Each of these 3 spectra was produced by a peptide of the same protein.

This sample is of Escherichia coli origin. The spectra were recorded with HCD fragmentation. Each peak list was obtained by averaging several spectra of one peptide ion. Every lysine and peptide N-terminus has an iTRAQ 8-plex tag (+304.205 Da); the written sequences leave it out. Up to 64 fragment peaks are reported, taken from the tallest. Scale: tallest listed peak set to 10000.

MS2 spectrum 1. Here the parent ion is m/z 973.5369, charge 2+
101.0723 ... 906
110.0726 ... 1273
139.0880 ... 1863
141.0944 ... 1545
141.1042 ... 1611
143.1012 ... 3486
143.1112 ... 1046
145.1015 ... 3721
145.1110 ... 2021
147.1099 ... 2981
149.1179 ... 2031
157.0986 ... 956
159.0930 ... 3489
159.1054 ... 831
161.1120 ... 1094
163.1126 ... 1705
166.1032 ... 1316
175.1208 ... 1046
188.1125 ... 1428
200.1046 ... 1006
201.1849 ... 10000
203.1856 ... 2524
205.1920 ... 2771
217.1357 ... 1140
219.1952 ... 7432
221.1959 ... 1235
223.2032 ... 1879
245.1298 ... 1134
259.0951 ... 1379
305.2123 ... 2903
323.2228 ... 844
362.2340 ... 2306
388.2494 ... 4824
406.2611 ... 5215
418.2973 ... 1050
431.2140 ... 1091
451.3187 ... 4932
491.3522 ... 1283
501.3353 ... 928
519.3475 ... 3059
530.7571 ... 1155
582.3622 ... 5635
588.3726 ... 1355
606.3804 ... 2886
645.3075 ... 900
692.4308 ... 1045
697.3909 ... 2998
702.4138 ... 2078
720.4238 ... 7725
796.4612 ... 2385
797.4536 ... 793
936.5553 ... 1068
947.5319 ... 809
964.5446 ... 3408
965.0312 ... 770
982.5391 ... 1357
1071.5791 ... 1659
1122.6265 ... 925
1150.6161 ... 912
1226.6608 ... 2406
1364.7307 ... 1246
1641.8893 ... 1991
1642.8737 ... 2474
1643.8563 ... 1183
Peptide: TLSNPFWVDMK - very strong, 99%
Ions assigned:
ion	m/z
y1	451.3187
y2	582.3622
y3	697.3909
y4	796.4612
y5	982.5391
y7	1226.6608
b1	406.2611
b2	519.3475
b3	606.3804
b4	720.4238
b6	964.5446
b7	1150.6161
b9	1364.7307
b2-18	501.3353
b3-18	588.3726
b4-18	702.4138
a2	491.3522
a4	692.4308
a6	936.5553
a7	1122.6265
precursor-17^2+	965.0312
internal PFW	431.2140
internal PFWVD	645.3075
imm. W	159.0930
whole tag	305.2123
y4 13C	797.4536

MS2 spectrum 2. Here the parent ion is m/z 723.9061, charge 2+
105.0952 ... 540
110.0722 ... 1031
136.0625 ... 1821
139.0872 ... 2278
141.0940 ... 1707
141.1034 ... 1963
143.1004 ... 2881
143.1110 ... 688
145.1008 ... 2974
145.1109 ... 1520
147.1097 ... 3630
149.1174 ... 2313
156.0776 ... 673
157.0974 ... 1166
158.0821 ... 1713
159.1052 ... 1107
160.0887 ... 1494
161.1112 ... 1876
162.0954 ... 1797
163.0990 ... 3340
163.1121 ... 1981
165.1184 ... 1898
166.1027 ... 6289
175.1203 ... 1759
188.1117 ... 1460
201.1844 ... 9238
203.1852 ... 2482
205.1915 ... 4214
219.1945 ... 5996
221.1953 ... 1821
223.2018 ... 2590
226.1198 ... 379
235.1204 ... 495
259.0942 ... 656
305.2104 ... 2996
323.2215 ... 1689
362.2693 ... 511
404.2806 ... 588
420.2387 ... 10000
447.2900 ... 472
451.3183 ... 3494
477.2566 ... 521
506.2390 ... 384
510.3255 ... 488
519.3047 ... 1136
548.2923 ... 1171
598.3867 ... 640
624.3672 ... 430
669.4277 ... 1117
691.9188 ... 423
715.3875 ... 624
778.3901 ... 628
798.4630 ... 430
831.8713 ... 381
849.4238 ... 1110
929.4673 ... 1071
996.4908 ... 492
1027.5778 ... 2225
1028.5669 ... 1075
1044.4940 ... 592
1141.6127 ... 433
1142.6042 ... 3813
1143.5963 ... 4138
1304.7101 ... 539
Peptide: N[Deamidated]GATEAFK - very strong, 99%
Ions assigned:
ion	m/z
y1	451.3183
y2	598.3867
y3	669.4277
y4	798.4630
y7	1027.5778
b1	420.2387
b2	477.2566
b3	548.2923
b5	778.3901
b6	849.4238
b7	996.4908
precursor-17^2+	715.3875
whole tag	305.2104
y7 13C	1028.5669

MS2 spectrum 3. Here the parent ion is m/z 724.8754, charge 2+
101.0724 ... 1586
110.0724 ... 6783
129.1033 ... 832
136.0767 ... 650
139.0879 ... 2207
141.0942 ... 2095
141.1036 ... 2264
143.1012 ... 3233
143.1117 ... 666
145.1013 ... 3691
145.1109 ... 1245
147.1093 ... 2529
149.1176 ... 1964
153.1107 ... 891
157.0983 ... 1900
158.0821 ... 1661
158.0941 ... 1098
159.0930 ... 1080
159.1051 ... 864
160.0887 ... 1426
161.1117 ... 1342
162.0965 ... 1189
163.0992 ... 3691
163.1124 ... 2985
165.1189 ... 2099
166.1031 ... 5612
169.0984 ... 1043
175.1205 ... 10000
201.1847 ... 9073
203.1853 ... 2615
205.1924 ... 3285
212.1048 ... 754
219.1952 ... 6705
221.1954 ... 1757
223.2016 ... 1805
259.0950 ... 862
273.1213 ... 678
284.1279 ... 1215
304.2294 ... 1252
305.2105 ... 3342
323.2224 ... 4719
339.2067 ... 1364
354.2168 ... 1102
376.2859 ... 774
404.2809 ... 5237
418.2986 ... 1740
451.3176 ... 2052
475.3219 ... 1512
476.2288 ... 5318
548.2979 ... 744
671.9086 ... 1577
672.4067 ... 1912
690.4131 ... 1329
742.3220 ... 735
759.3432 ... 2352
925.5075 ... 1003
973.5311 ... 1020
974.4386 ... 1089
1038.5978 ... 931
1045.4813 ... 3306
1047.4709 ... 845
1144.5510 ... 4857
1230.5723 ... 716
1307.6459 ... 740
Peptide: VASQPADWDR - very strong, 99%
Ions assigned:
ion	m/z
y1	175.1205
y3	476.2288
y6	759.3432
y8	974.4386
y9	1045.4813
b1	404.2809
b2	475.3219
b4	690.4131
b7	973.5311
y1-17	158.0941
y2-17	273.1213
y6-17	742.3220
b4-18	672.4067
a1	376.2859
internal PAD	284.1279
imm. Q	101.0724
imm. W	159.0930
whole tag	305.2105

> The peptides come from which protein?
D-allose-binding periplasmic protein (alsB, P39265).

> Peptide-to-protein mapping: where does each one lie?
TLSNPFWVDMK (33-43), NGATEAFK (176-183), VASQPADWDR (191-200).

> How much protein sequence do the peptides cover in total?
Covered residues: 29/311 (9%).